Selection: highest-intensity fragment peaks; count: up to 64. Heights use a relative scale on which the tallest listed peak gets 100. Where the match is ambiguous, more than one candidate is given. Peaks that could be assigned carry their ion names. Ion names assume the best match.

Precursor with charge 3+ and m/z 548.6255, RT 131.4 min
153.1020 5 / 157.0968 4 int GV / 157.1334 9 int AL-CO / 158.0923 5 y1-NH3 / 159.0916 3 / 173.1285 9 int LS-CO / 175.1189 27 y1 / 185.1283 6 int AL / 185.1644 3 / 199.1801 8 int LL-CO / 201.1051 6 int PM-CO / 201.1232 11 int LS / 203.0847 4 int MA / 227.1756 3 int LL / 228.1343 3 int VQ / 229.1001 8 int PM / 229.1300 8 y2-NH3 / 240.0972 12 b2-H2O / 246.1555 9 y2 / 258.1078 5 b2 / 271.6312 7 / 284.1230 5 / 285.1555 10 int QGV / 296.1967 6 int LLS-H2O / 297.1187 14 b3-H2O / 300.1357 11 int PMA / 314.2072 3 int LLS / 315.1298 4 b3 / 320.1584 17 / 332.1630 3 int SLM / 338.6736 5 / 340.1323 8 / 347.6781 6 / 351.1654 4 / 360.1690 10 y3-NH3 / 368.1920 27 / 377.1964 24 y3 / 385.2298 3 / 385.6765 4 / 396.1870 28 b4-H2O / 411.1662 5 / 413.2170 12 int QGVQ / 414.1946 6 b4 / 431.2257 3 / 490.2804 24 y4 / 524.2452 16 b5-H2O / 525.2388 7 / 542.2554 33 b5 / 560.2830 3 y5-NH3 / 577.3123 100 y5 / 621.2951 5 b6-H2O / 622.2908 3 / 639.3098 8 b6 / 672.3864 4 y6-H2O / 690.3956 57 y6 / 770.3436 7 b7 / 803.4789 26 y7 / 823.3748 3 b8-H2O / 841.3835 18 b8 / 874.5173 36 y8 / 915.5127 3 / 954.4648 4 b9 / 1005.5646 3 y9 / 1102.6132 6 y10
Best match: EQGVQPMALLSLMAR
Confidence: very strong, 99%
Precursor mass error: +0.7 ppm; Intensity explained: 84%; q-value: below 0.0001; From protein: Glutamate--tRNA ligase 1 (gltX1, Q5LWB2); Residues whose order the peaks leave open: E1-Q2

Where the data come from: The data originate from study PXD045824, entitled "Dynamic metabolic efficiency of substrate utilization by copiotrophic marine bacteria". Organisms in this study: Alteromonas macleodii and Ruegeria pomeroyi DSS-3. Proteins were subjected to digestion with trypsin. Note that the instrument was Orbitrap Fusion.